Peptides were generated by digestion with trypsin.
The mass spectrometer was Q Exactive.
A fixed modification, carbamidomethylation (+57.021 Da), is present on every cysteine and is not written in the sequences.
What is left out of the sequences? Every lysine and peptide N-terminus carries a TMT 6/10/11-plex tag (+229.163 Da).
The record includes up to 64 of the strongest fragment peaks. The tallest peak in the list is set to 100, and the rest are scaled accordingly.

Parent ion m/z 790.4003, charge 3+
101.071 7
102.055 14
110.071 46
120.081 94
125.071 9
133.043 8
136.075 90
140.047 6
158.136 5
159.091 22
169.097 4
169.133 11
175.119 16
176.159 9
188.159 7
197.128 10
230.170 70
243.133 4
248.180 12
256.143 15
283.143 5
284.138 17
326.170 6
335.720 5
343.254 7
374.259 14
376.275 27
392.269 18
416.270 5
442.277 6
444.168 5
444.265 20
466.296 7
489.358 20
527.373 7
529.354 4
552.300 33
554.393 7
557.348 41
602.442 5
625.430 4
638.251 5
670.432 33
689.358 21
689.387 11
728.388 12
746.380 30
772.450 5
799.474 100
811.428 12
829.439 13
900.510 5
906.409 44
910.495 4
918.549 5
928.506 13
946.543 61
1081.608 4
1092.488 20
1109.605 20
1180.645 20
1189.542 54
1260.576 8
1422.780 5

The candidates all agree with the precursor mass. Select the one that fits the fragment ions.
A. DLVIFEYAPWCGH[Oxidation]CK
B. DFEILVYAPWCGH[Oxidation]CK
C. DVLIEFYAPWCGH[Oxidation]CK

C (DVLIEFYAPWCGH[Oxidation]CK).

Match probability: 90%
Assignments:
102.06 E immonium
110.07 H immonium
120.08 F immonium
133.04 C(cam) immonium
136.08 Y immonium
159.09 W immonium
169.10 int. AP
230.17 cleaved tag
243.13 int. IE
256.14 int. PW-CO
284.14 int. PW
376.28 y_1
416.27 a_2
444.17 int. PWC
444.27 b_2
529.35 a_3
557.35 b_3
670.43 b_4
689.36 y_3
746.38 y_4
799.47 b_5
906.41 y_5
918.55 a_6
946.54 b_6
1081.61 a_7
1092.49 y_6
1109.61 b_7
1180.65 b_8
1189.54 y_7
1260.58 y_8